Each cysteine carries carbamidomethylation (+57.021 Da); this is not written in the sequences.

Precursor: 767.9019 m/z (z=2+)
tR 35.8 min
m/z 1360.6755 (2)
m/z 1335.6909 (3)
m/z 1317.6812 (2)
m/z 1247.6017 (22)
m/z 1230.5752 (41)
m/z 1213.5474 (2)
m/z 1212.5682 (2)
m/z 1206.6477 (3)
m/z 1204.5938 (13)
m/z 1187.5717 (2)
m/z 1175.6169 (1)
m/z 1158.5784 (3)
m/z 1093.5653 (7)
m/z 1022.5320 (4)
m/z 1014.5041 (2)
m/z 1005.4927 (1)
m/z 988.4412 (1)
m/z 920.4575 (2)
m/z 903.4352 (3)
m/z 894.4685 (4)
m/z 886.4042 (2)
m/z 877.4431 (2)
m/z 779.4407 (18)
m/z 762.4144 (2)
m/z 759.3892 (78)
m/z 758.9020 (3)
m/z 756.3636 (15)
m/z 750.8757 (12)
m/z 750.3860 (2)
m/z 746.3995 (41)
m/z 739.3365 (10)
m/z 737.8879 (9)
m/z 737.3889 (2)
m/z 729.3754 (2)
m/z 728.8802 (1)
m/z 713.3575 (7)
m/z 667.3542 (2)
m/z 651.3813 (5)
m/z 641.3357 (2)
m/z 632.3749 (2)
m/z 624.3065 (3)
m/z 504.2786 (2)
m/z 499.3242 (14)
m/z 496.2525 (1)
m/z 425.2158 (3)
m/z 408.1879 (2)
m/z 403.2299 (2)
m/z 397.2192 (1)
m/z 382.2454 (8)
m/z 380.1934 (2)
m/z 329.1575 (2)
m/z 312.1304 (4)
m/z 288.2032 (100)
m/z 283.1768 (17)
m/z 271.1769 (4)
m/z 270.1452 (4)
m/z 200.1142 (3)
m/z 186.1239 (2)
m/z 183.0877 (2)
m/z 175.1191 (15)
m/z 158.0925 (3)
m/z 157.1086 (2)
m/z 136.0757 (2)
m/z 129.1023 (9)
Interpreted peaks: y1 +R (175.12), y2 +L (288.20), y3 +D (403.23), y4 +T (504.28), y5 +K (632.37), y6 +F (779.44), y7 +D (894.47), y8 +Q (1022.53), y9 +A (1093.57), y10 +I (1206.65), y11 +E (1335.69), b1 +(carb)-R (200.11), b2 +E (329.16), b5 +IAQ (641.34), b6 +D (756.36), b7 +F (903.44), b10 +KTD (1247.60), b10 2+ (624.31), b11 +L (1360.68), y1-H2O (157.11), y1-NH3 (158.09), y2-NH3 (271.18), y6-NH3 (762.41), y7-NH3 (877.44), y8-NH3 (1005.49), y11-H2O (1317.68), b2-NH3 (312.13), b3-NH3 (425.22), b4-NH3 (496.25), b6-NH3 (739.34), b7-NH3 (886.40), b8-NH3 (1014.50), b10-NH3 (1230.58), precursor-H2O 2+ (758.90), precursor-NH3 2+ (759.39)
Suggested sequence: (carb)-REIAQDFKTDLR
Confidence: 99%
Other possibilities: none close
Theoretical neutral mass: 1533.7900 Da
Precursor error: -0.5 ppm
Bonds covered: 11 of 11
Observed mass: 1533.789 Da

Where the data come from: Source species: Homo sapiens. Experimental condition: clinical group: histologically normal; time: adult; material: natural killer cells; extract: basic reversed-phase peptide fractionation; method: basic reversed-phase fractionation, LTQ Orbitrap Elite; fraction: 23. Fragmentation was done with HCD.